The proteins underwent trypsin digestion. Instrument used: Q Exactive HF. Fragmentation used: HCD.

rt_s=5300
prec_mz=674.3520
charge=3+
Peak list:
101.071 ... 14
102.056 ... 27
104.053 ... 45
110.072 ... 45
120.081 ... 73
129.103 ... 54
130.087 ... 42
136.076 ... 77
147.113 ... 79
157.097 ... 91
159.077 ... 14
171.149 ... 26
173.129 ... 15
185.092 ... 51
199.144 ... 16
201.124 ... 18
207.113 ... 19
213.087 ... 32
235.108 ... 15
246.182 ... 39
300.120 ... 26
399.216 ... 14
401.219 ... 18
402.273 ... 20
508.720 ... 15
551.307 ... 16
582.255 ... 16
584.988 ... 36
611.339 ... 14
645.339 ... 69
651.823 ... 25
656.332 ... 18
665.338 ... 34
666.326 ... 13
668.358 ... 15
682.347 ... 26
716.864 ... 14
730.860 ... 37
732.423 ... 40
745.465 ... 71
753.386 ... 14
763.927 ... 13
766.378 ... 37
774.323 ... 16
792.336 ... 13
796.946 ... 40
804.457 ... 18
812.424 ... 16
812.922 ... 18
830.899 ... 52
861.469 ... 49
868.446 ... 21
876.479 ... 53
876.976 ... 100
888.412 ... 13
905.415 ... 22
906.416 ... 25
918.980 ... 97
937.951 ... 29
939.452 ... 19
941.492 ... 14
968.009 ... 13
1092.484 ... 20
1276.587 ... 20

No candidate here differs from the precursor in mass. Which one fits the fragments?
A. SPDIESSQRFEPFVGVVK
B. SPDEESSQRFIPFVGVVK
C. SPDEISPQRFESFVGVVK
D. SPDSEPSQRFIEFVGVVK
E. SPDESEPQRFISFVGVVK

Answer: B
How many b and y ions match? 11 for A, 14 for B, 10 for C, 9 for D and 10 for E.

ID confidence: 99%
Annotation: imm(Q) = 101.071; imm(E) = 102.056; imm(F) = 120.081; y1-H2O = 129.103; y1-NH3 = 130.087; y1 = 147.113; a2 = 157.097; internal VV-CO = 171.149; y3^2 = 173.129; b2 = 185.092; internal VV = 199.144; internal PD = 213.087; y2 = 246.182; b3 = 300.120; internal PFVG = 401.219; y4 = 402.273; b9^2 = 508.720; b10^2 = 582.255; y17^3 = 645.339; p-H2O^3 = 668.358; y13^2 = 732.423; y7 = 745.465; y14^2 = 796.946; y15^2 = 861.469; y16^2 = 918.980; b11 = 1276.587